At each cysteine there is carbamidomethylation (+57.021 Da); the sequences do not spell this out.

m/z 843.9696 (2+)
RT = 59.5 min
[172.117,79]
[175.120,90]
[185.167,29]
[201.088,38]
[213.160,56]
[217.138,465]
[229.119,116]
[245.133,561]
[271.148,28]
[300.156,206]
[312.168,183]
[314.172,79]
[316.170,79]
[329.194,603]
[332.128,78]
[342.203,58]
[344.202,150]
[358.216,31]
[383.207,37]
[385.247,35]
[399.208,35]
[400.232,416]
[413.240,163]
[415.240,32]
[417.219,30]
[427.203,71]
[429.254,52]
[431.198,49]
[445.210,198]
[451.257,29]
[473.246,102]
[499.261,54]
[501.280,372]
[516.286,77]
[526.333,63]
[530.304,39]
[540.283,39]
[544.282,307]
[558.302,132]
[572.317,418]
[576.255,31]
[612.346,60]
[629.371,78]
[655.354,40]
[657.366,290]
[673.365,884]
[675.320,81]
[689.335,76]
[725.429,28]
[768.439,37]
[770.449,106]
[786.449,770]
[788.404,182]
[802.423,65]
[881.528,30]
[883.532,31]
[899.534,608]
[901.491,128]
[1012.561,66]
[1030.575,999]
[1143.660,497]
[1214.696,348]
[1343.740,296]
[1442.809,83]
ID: MLVEAIMLLTATAPGR - 0.99
Theoretical neutral mass: 1685.9208 Da; Precursor error: +2.3 ppm; Intensity explained: 89%; Protein: Protein HGH1 homolog (HGH1, Q9BTY7); Position in protein: 288-303; Taxon: Homo sapiens; Precursor neutral mass: 1685.925 Da
Peaks accounted for:
1030.575 → y10
673.365 → y7
786.449 → y8
899.534 → y9
329.194 → y3
245.133 → b2
1143.660 → y11
217.138 → a2
572.317 → y6
400.232 → y4
501.280 → y5
1214.696 → y12
544.282 → b5
1343.740 → y13
657.366 → b6
300.156 → VEA internal
445.210 → EAIM internal
312.168 → y3-NH3
788.404 → b7
413.240 → LVEA internal
344.202 → b3
901.491 → b8
229.119 → VE internal
473.246 → b4
175.120 → y1
1442.809 → y14
316.170 → AIM internal
314.172 → EAI internal
629.371 → a6
516.286 → a5
1012.561 → y10-H2O
342.203 → LVE internal
213.160 → LV internal
429.254 → AIML internal
655.354 → y7-H2O
201.088 → EA internal
768.439 → y8-H2O
383.207 → y4-NH3
358.216 → IML internal
881.528 → y9-H2O
185.167 → LV-CO internal

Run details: Sample species: Homo sapiens. Proteolysis: trypsin. Fragmentation | HCD.